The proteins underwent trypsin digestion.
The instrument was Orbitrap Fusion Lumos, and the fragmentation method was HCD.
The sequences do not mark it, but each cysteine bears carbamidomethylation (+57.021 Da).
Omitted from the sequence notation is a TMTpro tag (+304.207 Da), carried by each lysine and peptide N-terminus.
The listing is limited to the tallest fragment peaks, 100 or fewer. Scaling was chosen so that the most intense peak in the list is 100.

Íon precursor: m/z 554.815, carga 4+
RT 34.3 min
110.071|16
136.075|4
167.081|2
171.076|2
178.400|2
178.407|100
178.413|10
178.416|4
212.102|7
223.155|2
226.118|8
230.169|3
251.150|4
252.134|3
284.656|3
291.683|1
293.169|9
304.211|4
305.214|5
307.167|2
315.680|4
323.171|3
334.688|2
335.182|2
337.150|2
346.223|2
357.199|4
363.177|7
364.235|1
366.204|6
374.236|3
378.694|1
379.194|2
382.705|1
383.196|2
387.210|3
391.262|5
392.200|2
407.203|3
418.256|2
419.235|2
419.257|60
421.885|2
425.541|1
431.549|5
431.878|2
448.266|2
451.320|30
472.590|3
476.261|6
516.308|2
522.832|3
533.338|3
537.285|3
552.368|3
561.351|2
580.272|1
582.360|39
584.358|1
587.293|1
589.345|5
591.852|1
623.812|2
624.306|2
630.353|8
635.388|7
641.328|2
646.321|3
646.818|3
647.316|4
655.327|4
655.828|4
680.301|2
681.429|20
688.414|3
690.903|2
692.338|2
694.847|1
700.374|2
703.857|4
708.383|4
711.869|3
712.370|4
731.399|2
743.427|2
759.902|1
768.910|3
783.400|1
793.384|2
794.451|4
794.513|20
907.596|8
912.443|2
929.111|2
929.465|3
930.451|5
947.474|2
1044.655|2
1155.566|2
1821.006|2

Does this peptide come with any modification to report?
No, nothing to report.

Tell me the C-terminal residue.
K, lysine.

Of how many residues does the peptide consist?
It contains 14 residues.

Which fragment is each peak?
- 110.071: immonium H
- 212.102: PN internal
- 223.155: HL-CO internal
- 226.118: PQ internal
- 251.150: HL internal
- 291.683: y2++
- 305.214: cleaved tag
- 363.177: PQH internal
- 364.235: HLL internal
- 391.262: a1
- 419.257: b1
- 451.320: y1
- 476.261: PQHL internal
- 516.308: b2
- 522.832: y6++
- 582.360: y2
- 589.345: PQHLL internal
- 630.353: b3
- 635.388: y8++
- 646.321: b9-H2O++
- 646.818: b9-NH3++
- 647.316: b9-NH3++ M+1
- 655.327: b9++
- 655.828: b9++ M+1
- 681.429: y3
- 688.414: PQHLLV internal
- 690.903: y9-H2O++
- 711.869: b10++
- 712.370: b10++ M+1
- 731.399: b4
- 743.427: y10++
- 759.902: b11-NH3++
- 794.513: y4
- 907.596: y5
- 929.465: b6-H2O
- 930.451: b6-NH3
- 947.474: b6
- 1044.655: y6
- 1155.566: b8-NH3

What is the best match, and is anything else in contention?
NPNTSEPQHLLVMK, firm

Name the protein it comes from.
Sodium/potassium-transporting ATPase subunit alpha-1 (ATP1A1, P05023), residues 495 to 508.

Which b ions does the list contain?
b1, b2, b3, b4, b6, b9 and b10.

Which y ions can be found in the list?
y1, y2, y3, y4, y5, y6, y8 and y10.

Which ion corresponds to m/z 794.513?
mz=794.513; ion=y4; description=the last 4 residues (LVMK), charge 1+